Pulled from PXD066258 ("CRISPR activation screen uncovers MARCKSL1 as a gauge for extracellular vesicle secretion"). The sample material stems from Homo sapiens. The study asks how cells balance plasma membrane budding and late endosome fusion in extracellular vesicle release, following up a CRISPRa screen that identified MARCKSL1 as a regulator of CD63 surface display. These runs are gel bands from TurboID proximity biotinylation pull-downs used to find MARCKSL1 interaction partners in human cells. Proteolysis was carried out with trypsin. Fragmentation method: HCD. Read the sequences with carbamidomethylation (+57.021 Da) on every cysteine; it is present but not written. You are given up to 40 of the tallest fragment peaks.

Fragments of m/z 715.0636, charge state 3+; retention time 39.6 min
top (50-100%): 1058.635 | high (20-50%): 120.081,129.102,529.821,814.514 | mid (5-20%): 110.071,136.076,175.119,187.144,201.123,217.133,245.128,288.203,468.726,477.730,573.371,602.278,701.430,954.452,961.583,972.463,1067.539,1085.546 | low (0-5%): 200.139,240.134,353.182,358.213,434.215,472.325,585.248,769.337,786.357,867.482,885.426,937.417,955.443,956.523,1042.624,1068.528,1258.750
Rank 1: QKSEEPSVSIPFLQTALLR 99%
Chemical formula: C96H159N25O30 | Precursor error: +0.2 ppm | Matched intensity: 80% | Backbone bonds with an ion: 12 of 18 | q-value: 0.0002 | Protein: Centrosomal protein of 170 kDa (CEP170, Q5SW79) | Position in protein: 444-462 | Taxon: Homo sapiens | Precursor neutral mass: 2142.169 Da
Annotated peaks:
b2-H2O++: 120.081
y1+: 175.119
internal-SI: 201.123
internal-PF-CO: 217.133
b2-NH3+: 240.134
internal-PF: 245.128
y2+: 288.203
internal-IPF: 358.213
b8-H2O++: 434.215
y4+: 472.325
b9-H2O++: 477.730
y9++: 529.821
y5+: 573.371
b5-NH3+: 585.248
b5+: 602.278
y6+: 701.430
b7-NH3+: 769.337
b7+: 786.357
y7+: 814.514
b8+: 885.426
b9-H2O+: 954.452
b9-NH3+: 955.443
y8+: 961.583
b9+: 972.463
y9+: 1058.635
b10-H2O+: 1067.539
b10-NH3+: 1068.528
b10+: 1085.546
y11+: 1258.750